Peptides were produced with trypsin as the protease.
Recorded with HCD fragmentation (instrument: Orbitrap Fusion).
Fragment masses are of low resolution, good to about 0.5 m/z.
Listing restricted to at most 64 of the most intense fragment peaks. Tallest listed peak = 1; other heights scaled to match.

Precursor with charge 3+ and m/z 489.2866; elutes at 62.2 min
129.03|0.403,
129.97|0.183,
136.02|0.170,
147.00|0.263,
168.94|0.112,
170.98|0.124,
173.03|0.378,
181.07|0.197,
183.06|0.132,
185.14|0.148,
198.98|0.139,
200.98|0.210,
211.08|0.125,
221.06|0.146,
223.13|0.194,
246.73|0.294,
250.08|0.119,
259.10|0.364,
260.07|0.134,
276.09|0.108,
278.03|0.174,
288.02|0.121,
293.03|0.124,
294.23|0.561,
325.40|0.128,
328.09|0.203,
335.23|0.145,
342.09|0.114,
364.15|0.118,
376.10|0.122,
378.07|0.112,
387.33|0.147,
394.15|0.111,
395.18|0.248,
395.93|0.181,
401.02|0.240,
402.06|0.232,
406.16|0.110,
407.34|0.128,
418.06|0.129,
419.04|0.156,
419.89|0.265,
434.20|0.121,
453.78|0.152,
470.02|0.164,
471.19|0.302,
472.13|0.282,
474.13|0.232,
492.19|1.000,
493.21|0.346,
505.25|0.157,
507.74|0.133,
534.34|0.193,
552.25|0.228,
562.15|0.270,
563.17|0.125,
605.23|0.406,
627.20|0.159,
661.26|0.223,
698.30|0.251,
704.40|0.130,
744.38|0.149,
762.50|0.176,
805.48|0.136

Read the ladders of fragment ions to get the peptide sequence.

The precursor m/z of 489.2866 at charge 3+ translates to a neutral mass of 1464.838 Da.

The y series is read from the C-terminus and starts from water plus a proton (19.018):
y1 147.00: +127.98 = K/Q
y2 294.23: +147.23 = F
y3 395.18: +100.95 = T
y4 492.19: +97.01 = P
y5 605.23: +113.04 = L/I
y6 704.40: +99.17 = V
y7 805.48: +101.08 = T
Remainder from the last y ion to MH+: 660.37 = an unassigned stretch

b ladder (N-terminus first), start = proton (1.007):
b? 342.09: +341.08 = an unassigned stretch
b? 505.25: +163.16 = Y
b? 562.15: +56.90 = G
b? 661.26: +99.11 = V

These steps get as far as {341.08}YGVTVLPTF(K/Q), leaving the gaps open. Each L may be isoleucine.

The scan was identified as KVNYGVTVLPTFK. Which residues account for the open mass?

341.08 Da is KVN, whose residues add up to 341.206.
The peptide's calculated mass is 1464.834 Da.

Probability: 99%
Explained peaks: 129.03 -> y1-H2O, 136.02 -> Imm-Y, 147.00 -> y1, 211.08 -> b2-NH3, 246.73 -> y4(2+), 276.09 -> y2-H2O, 294.23 -> y2, 342.09 -> b3, 378.07 -> y3-NH3, 395.18 -> y3, 474.13 -> y4-H2O, 492.19 -> y4, 493.21 -> y4 M+1, 505.25 -> b4, 562.15 -> b5, 563.17 -> b5 M+1, 605.23 -> y5, 661.26 -> b6, 704.40 -> y6, 805.48 -> y7